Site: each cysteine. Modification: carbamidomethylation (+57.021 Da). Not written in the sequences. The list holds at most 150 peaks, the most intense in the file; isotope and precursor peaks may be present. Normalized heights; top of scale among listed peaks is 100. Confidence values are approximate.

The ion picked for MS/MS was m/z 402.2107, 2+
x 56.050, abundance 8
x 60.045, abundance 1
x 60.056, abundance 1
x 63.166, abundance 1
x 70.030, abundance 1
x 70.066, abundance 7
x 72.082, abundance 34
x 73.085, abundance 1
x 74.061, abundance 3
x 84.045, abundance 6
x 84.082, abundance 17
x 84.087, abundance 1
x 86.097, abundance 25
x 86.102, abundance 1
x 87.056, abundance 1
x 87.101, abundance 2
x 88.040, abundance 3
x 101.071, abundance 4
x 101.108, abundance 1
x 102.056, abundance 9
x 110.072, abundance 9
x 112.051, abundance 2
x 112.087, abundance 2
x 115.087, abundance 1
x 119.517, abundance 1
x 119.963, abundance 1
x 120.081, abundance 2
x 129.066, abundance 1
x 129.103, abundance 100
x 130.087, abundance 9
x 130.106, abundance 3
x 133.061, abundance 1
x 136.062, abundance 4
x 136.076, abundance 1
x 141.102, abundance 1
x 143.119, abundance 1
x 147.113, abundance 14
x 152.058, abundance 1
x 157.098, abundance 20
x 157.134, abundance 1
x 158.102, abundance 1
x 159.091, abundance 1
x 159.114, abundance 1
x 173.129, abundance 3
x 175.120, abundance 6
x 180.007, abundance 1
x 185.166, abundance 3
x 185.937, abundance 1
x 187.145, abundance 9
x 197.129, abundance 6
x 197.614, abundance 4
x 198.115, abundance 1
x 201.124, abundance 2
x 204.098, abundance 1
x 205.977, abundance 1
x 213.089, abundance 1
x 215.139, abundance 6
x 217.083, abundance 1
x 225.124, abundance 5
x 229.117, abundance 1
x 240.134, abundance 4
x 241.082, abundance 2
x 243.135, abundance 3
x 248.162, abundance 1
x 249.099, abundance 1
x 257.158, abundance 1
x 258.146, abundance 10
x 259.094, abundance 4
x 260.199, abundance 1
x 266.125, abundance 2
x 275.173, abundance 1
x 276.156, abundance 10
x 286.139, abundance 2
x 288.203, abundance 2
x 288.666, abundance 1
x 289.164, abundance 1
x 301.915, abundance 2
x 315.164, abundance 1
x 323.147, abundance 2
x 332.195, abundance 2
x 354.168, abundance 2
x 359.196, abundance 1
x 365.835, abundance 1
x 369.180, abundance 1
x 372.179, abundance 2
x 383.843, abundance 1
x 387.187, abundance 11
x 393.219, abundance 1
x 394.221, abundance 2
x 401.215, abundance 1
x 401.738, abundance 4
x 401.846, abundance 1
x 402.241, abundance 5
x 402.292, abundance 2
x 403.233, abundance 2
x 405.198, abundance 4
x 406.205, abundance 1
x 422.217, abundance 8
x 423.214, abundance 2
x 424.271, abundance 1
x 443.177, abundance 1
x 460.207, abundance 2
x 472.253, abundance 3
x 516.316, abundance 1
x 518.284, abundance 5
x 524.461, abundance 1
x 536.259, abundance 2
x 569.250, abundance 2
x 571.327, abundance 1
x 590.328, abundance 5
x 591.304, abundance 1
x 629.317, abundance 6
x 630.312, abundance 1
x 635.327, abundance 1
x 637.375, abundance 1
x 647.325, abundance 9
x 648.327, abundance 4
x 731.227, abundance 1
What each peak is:
147.113  y(1) +K
276.156  y(2) +E
405.198  y(3) +E
518.284  y(4) +I
647.325  y(5) +E
157.098  b(2) +GV
286.139  b(3) +E
130.087  y(1)-NH3
387.187  y(3)-H2O
629.317  y(5)-H2O
315.164  y(5)-H2O^2
129.103  a(2)
258.146  a(3)
201.124  internal VE-CO
215.139  internal EI-CO
225.124  internal EI-H2O
229.117  internal VE
241.082  internal EE-H2O
243.135  internal EI
259.094  internal EE
354.168  internal EIE-H2O
372.179  internal EIE
72.082  immonium V
84.045  immonium E-H2O
84.082  immonium K-NH3
86.097  immonium L/I
101.108  immonium K
102.056  immonium E
73.085  immonium V M+1
87.101  immonium L/I M+1
130.106  a(2) M+1
158.102  b(2) M+1
406.205  y(3) M+1
648.327  y(5) M+1
Sequence: GVEIEEK, probability 95%
PTMs: none
Chemical formula: C34H58N8O14
Theoretical neutral mass: 802.4072 Da
Explained intensity: 66%
Cleavages seen: 5 of 6
Order not fixed by the main ion series: G1-V2

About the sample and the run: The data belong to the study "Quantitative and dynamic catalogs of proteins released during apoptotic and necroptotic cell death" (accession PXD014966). Species sampled: Homo sapiens. Sample details: treatment: vehicle (DMSO); time: 7 h; method: label-free. Protein digestion was performed with trypsin. Fragmentation mode: HCD.